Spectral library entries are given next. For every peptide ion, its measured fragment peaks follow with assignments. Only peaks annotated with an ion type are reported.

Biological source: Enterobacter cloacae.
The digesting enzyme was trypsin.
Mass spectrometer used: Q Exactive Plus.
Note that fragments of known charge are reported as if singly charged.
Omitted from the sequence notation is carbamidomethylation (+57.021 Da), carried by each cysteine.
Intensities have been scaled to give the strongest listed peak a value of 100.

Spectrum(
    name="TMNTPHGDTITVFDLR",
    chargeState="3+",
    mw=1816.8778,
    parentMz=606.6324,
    x=[288.204, 750.417, 205.101, 1370.715, 550.300, 1136.596, 1273.661, 649.369, 175.119, 1352.700, 173.129, 955.393, 233.096, 1151.524, 1585.809, 235.121, 216.099, 1068.480, 201.124, 784.401, 403.234, 784.894, 964.545, 271.175, 937.381, 197.129, 863.505, 1079.581, 215.140, 1050.478, 367.198, 187.144, 183.113, 195.088, 407.168, 858.924],
    rel=[100, 69, 51, 42, 39, 36, 30, 26, 21, 17, 15, 14, 12, 11, 9, 9, 9, 8, 8, 8, 8, 7, 7, 6, 6, 5, 5, 5, 4, 4, 4, 4, 3, 3, 3, 3],
    assignment=["y2", "y6", "a2", "y12", "y4", "y10", "y11", "y5", "y1", "y12-H2O", "internal-TV-CO", "b9", "b2", "b11-H2O", "y14", "internal-PH", "internal-NT", "b10", "internal-TV", "y14-H2O(2+)", "y3", "y14-NH3(2+)", "y8", "y2-NH3", "b9-H2O", "internal-TI-H2O", "y7", "y9", "internal-TI", "b10-H2O", "y6-NH3(2+)", "internal-TI-CO", "internal-TV-H2O", "internal-HG", "internal-PHGD", "y15(2+)"]
)
Reliability: 99%

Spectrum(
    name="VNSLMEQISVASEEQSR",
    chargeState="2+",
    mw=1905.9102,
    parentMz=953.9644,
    x=[992.467, 806.366, 1362.650, 1105.552, 1233.611, 1493.695, 735.328, 905.434, 301.151, 283.141, 214.119, 519.254, 315.166, 389.152, 396.227, 1216.578, 802.383, 1344.642, 648.298, 390.212, 446.210, 175.119, 915.467, 262.153, 656.306, 414.237, 974.452, 545.278, 261.091, 202.082, 201.124, 784.370, 502.235, 386.243, 1606.784, 674.321, 332.165, 984.484, 297.156, 258.109, 785.361, 898.437, 186.124, 461.210, 245.133, 528.252, 646.334, 197.092, 242.149, 173.129, 397.209],
    rel=[100, 49, 45, 42, 33, 29, 23, 21, 14, 13, 9, 8, 8, 7, 7, 7, 6, 6, 5, 5, 5, 4, 4, 3, 3, 3, 3, 3, 3, 2, 2, 2, 2, 2, 2, 2, 2, 2, 2, 2, 2, 2, 1, 1, 1, 1, 1, 1, 1, 1, 1],
    assignment=["y9", "y7", "y12", "y10", "y11", "y13", "y6", "y8", "b3", "b3-H2O", "b2", "y4", "internal-NSL", "internal-MEQ", "b4-H2O", "y11-NH3", "b7", "y12-H2O", "y5", "y3", "internal-NSLM", "y1", "b8", "y2", "b6-H2O", "b4", "y9-H2O", "b5", "internal-ME", "internal-NS", "internal-SL", "b7-H2O", "internal-LMEQ", "a4", "y14", "b6", "internal-SLM", "b9-H2O", "internal-NSL-H2O", "internal-EQ", "b7-H2O+i", "b8-NH3", "a2", "internal-SLME", "internal-LM", "b5-NH3", "a6", "b2-NH3", "internal-QI", "internal-SL-CO", "b4-NH3"]
)
Reliability: 99%

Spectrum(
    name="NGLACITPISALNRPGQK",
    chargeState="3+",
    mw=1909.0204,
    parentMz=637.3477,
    x=[1180.682, 1281.730, 970.544, 285.156, 1625.885, 172.072, 1554.845, 1394.816, 232.076, 883.513, 268.130, 1083.627, 246.127, 699.393, 1163.661, 345.160, 375.170, 446.208, 144.077, 215.139, 812.476, 183.150, 429.247, 274.122, 267.148, 211.144, 356.194, 157.134, 185.129, 171.113, 953.522, 133.043, 1537.826, 143.118, 147.113, 312.191, 1264.708, 339.168, 585.350, 173.129, 810.381, 1635.859, 187.144, 201.123, 298.177, 199.108, 923.469, 197.129, 204.080, 242.150, 682.362],
    rel=[100, 43, 30, 24, 24, 20, 18, 12, 12, 9, 8, 7, 7, 7, 6, 6, 6, 6, 6, 5, 5, 5, 5, 4, 4, 3, 3, 3, 2, 2, 2, 2, 2, 2, 2, 2, 2, 2, 2, 2, 2, 2, 2, 2, 2, 1, 1, 1, 1, 1, 1],
    assignment=["y11", "y12", "y9", "b3", "y15", "b2", "y14", "y13", "internal-AC", "y8", "b3-NH3", "y10", "internal-CI-CO", "y6", "y11-NH3", "internal-LAC", "internal-CIT", "internal-ACIT", "a2", "internal-IT", "y7", "internal-PI-CO", "y4", "internal-CI", "b3-H2O", "internal-PI", "b4", "internal-LA-CO", "internal-LA", "internal-GL", "y9-NH3", "imm C(cam)", "y14-NH3", "internal-GL-CO", "y1", "internal-ITP", "y12-NH3", "b4-NH3", "y5", "internal-IS-CO", "b8-NH3", "b16", "internal-IT-CO", "internal-IS", "internal-PIS", "internal-TP", "b9-NH3", "internal-IT-H2O", "internal-AC-CO", "internal-GLA", "y6-NH3"]
)
Reliability: 99%